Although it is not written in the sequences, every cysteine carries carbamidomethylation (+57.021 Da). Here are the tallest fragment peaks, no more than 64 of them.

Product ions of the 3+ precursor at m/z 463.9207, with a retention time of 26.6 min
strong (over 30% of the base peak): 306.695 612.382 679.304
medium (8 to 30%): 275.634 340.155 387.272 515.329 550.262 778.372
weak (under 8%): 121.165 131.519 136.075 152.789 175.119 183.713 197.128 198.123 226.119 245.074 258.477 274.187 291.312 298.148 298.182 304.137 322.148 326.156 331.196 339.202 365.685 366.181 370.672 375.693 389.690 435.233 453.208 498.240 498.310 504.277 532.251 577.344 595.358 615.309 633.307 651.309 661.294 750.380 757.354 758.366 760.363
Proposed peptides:
- PSHLDEVPQIVR (99%)
Modified residues: none
Theoretical neutral mass: 1388.7412 Da
Precursor mass error: -0.7 ppm
Explained intensity: 86%
Cleavages seen: 9 of 11
Protein's organism: Ferrimicrobium acidiphilum
Observed mass: 1388.740 Da
Ions assigned:
mz,ion
175.12,y1
197.13,int. VP
198.12,int. PQ-CO
226.12,int. PQ
245.07,int. DE
274.19,y2
275.63,b5++
298.18,y5-NH3++
304.14,b3-H2O
306.70,y5++
322.15,b3
339.20,int. PQI
340.16,b6++
387.27,y3
389.69,b7++
435.23,b4
453.21,int. SHLD
515.33,y4
532.25,b5-H2O
550.26,b5
595.36,y5-NH3
612.38,y5
651.31,a6
661.29,b6-H2O
679.30,b6
750.38,a7
760.36,b7-H2O
778.37,b7

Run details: The sample material stems from Ferrimicrobium acidiphilum DSM 19497. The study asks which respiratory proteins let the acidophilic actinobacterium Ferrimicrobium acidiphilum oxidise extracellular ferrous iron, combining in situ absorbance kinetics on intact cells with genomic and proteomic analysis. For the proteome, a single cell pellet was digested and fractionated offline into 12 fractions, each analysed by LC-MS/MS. Experimental condition: strain: DSM 19497; material: cells. Proteins were cut into peptides with trypsin. Spectra from Orbitrap Fusion, fragmentation method HCD.